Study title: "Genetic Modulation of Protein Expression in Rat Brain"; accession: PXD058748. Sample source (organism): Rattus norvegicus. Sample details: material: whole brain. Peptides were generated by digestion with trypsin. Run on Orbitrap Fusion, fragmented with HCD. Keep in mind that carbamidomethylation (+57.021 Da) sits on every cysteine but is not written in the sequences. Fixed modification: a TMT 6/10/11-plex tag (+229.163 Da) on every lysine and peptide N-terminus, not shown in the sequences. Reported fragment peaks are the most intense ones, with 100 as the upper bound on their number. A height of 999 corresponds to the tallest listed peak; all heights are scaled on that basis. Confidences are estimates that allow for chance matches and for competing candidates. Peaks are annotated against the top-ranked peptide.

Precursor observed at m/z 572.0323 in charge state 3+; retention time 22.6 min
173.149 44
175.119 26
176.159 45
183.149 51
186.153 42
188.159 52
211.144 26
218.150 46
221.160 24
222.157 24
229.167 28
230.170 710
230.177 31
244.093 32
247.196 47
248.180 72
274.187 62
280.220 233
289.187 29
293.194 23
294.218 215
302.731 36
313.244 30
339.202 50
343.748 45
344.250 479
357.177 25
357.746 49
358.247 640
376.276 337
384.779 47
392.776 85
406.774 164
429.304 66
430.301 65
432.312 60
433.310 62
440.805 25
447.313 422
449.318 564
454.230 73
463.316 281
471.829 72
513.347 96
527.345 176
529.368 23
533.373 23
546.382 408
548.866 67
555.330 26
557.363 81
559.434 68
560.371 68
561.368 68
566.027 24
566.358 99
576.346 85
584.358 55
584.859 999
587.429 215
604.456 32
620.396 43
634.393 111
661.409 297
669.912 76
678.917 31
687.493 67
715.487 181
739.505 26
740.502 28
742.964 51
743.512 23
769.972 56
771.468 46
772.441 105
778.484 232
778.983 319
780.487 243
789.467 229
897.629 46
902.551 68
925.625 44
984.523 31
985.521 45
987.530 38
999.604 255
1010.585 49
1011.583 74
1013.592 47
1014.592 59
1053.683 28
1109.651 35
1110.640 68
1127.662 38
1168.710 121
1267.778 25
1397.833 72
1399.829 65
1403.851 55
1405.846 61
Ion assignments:
376.28	y1
447.31	y2
546.38	y3
661.41	y4
789.47	y5
902.55	y6
999.60	y7
1127.66	y8
587.43	b1
294.22	b1^2
715.49	b2
358.25	b2^2
406.77	b3^2
925.63	b4
463.32	b4^2
1053.68	b5
527.35	b5^2
1168.71	b6
584.86	b6^2
1267.78	b7
634.39	b7^2
669.91	b8^2
429.30	y2-18
772.44	y5-17
1109.65	y8-18
1110.64	y8-17
555.33	y8-18^2
576.35	b6-17^2
559.43	a1
687.49	a2
897.63	a4
566.03	prec-18^3
566.36	prec-17^3
183.15	internal-PL-28
211.14	internal-PL
244.09	internal-QD
339.20	internal-QPL
357.18	internal-LQD
454.23	internal-PLQD
230.17	whole tag
Potential peptides:
- KQPLQDVAK - near certain, 99%
Formula: C69[13C]12H139N16[15N]3O20; Precursor mass error: -0.4 ppm; Intensity explained: 60%; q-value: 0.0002; Residues whose order the peaks leave open: none